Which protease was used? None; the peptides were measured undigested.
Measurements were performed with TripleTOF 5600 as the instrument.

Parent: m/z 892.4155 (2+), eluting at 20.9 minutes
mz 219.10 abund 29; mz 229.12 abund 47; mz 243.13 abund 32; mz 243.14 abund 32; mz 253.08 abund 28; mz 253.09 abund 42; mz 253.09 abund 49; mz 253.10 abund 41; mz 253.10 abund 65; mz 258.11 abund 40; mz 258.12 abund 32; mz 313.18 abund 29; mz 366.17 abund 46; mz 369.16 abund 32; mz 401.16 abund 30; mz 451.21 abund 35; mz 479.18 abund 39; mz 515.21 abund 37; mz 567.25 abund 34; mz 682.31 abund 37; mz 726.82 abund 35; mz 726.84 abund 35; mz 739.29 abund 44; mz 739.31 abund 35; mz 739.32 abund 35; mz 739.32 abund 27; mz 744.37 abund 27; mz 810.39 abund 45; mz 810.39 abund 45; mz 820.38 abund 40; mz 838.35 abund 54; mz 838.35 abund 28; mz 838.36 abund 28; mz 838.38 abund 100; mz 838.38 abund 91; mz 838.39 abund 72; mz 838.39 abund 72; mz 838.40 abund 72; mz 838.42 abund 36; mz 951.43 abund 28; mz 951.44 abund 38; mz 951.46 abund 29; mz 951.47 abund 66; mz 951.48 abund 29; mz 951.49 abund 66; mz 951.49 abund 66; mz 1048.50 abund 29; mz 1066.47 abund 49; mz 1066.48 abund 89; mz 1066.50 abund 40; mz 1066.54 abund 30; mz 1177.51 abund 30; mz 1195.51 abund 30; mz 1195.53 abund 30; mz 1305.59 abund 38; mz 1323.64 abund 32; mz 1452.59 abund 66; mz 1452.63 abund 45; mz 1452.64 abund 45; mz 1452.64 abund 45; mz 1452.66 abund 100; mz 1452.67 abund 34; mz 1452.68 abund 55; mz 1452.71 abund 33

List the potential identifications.
HDINSDGVLDEQELEA
Confidence: 99%

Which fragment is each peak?
y2+ at 219.10, b2+ at 253.09, b3+ at 366.17, b5+ at 567.25, b7+ at 739.29, b8+ at 838.36, b9+ at 951.46, b10+ at 1066.48, b11+ at 1195.53, b13+ at 1452.63, b13++ at 726.82, b8-H2O+ at 820.38, b10-H2O+ at 1048.50, b11-H2O+ at 1177.51, b12-H2O+ at 1305.59

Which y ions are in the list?
y2.